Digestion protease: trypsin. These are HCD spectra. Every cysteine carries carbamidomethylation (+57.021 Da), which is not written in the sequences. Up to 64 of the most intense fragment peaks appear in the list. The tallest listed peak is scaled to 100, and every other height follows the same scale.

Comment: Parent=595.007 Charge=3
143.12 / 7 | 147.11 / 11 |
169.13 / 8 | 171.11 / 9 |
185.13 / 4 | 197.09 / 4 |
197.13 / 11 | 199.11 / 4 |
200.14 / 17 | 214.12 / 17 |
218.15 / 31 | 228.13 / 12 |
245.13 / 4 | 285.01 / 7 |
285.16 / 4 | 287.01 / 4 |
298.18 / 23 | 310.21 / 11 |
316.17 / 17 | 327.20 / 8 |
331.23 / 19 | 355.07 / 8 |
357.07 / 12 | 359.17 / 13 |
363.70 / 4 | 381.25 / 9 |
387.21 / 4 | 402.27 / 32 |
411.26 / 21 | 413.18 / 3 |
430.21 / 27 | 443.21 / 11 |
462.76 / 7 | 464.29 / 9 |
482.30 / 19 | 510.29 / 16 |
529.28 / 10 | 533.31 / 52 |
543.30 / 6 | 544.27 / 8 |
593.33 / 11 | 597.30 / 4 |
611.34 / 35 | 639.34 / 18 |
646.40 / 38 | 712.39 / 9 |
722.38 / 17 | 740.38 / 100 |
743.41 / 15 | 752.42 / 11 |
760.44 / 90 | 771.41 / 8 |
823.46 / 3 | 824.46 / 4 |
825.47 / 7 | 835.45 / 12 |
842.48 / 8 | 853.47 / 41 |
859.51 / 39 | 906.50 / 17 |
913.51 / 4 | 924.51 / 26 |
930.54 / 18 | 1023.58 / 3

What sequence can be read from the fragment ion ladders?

Taking the precursor at m/z 595.007 with its charge of 3+, we get a neutral mass of 1781.999 Da.

y series from the C-terminal end, starting value H2O + H+ (19.018):
y1 147.11: +128.09 = K
y2 218.15: +71.04 = A
y3 331.23: +113.08 = L/I
y4 402.27: +71.04 = A
y5 533.31: +131.04 = M
y6 646.40: +113.09 = L/I
y7 760.44: +114.04 = N
y8 859.51: +99.07 = V
y9 930.54: +71.03 = A
Mass difference, last y ion to MH+: 852.47 = a stretch of undetermined residues

The b ions, taken from the N-terminus, build up from a proton (1.007):
b2 199.11: +198.10 = possibly P + T
b3 298.18: +99.07 = V
b4 411.26: +113.08 = L/I
b5 482.30: +71.04 = A
b6 611.34: +129.04 = E
b7 740.38: +129.04 = E
b8 853.47: +113.09 = L/I
b9 924.51: +71.04 = A
b10 1023.58: +99.07 = V

Together the steps give [198.10]VLAEELAVNLMALAK, with each open stretch written as its mass. I and L are not distinguished.

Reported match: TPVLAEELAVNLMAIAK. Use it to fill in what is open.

- TP: calculated 198.100, observed 198.10
Peptide mass: 1781.996 Da (calculated).

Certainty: 99%
Assigned peaks:
147.11 y(1)
169.13 int(PV-CO)
171.11 a(2)
185.13 int(LA)
197.13 int(PV)
199.11 b(2)
200.14 y(2)-H2O
214.12 int(VN)
218.15 y(2)
228.13 int(NL)
245.13 int(LM)
285.16 int(AVN)
298.18 b(3)
310.21 int(PVL)
316.17 int(LMA)
327.20 int(VNL)
331.23 y(3)
359.17 int(NLM)
381.25 int(PVLA)
387.21 int(MAIA)
402.27 y(4)
411.26 b(4)
430.21 int(NLMA)
443.21 int(LAEE)
464.29 b(5)-H2O
482.30 b(5)
510.29 int(PVLAE)
533.31 y(5)
593.33 b(6)-H2O
611.34 b(6)
639.34 int(PVLAEE)
646.40 y(6)
712.39 a(7)
722.38 b(7)-H2O
740.38 b(7)
760.44 y(7)
825.47 a(8)
835.45 b(8)-H2O
842.48 y(8)-NH3
853.47 b(8)
859.51 y(8)
906.50 b(9)-H2O
913.51 y(9)-NH3
924.51 b(9)
930.54 y(9)
1023.58 b(10)